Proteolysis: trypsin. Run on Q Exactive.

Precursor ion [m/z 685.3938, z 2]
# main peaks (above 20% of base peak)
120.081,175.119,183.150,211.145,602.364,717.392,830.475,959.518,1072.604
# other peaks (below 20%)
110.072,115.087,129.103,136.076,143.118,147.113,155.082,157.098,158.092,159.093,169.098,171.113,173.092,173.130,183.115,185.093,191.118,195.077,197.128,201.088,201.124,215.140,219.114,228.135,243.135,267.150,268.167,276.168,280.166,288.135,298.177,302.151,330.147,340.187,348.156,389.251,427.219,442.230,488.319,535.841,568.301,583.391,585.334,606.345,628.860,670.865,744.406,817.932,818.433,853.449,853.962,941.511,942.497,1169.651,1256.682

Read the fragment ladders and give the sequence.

Precursor m/z 685.3938 at 2+ works out to 1368.773 Da neutral mass.

y ladder (C-terminus first), start = water + proton (19.018):
y1 175.119: +156.101 = R
y2 276.168: +101.049 = T
y3 389.251: +113.083 = L/I
y4 488.319: +99.068 = V
y5 602.364: +114.045 = N
y6 717.392: +115.028 = D
y7 830.475: +113.083 = L/I
y8 959.518: +129.043 = E
y9 1072.604: +113.086 = L/I
y10 1169.651: +97.047 = P
y11 1256.682: +87.031 = S
Subtract the last y ion from the whole peptide (MH+): 113.10 = L/I

From the N-terminus, the b series, with one proton (1.007) as its origin:
b2 201.124: +200.117 = maybe L/I + S, or T + V; order not shown
b3 298.177: +97.053 = P

matched_peptide = ISPIELDNVLTR; calculated_mass = 1368.761 Da. Note that the steps do not separate L from I.

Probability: 90%
Ion assignments: {"175.119": "y1 +R", "276.168": "y2 +T", "389.251": "y3 +L", "488.319": "y4 +V", "602.364": "y5 +N", "717.392": "y6 +D", "830.475": "y7 +L", "959.518": "y8 +E", "1072.604": "y9 +I", "1169.651": "y10 +P", "585.334": "y10^2+", "1256.682": "y11 +S", "201.124": "b2 +IS", "298.177": "b3 +P", "158.092": "y1-NH3", "941.511": "y8-H2O", "942.497": "y8-NH3", "183.115": "b2-H2O", "280.166": "b3-H2O", "173.130": "a2", "157.098": "internal-SP-CO", "183.150": "internal-PI-CO", "185.093": "internal-SP", "197.128": "internal-LT-H2O", "211.145": "internal-PI", "215.140": "internal-LT", "243.135": "internal-IE", "340.187": "internal-PIE", "427.219": "internal-SPIE", "442.230": "internal-LDNV", "568.301": "internal-PIELD"}